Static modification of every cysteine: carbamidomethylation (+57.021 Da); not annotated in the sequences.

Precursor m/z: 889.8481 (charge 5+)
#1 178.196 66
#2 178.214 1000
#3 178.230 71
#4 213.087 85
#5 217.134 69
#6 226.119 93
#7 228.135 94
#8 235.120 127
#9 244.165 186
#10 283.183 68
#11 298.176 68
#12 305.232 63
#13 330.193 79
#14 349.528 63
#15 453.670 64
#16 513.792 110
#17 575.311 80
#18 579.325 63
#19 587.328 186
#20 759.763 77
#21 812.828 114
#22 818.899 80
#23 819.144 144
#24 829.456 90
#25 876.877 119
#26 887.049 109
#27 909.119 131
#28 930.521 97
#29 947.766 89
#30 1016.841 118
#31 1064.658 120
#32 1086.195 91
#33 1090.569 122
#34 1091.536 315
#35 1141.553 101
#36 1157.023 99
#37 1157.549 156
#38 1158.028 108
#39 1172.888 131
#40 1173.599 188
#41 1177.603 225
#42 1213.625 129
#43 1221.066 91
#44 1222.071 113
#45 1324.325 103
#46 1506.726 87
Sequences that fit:
* HPLKPDIQPFPQSASESCPGKFKSEFSQLSNFFTHSLPK 0.90
PTMs: only the fixed ones; Protein match: Histidine-rich glycoprotein (HRG, F6ZZL9); Residues: 487-525; Taxon: Macaca mulatta; Order taken from the database: H1-P2, L3-Q8, P11-C18, P19-L29, N31-F32, T34-L37, P38-K39
Peaks accounted for: [(244.165, "y2"), (228.135, "y6^3"), (829.456, "y7"), (1090.569, "y9"), (1177.603, "y10"), (1213.625, "y21^2"), (1091.536, "y29^3"), (1172.888, "y31^3"), (235.120, "b2"), (513.792, "b9^2"), (587.328, "b10^2"), (330.193, "b3-H2O"), (298.176, "int SLP")]

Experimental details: Material from Macaca mulatta was analysed. Experimental condition: material: depleted plasma; health: cortical injury of primary motor cortex; time: 14 days after injury (before second infusion). Proteolytic enzyme: trypsin. MS2 spectra: HCD, acquired on Orbitrap Fusion Lumos.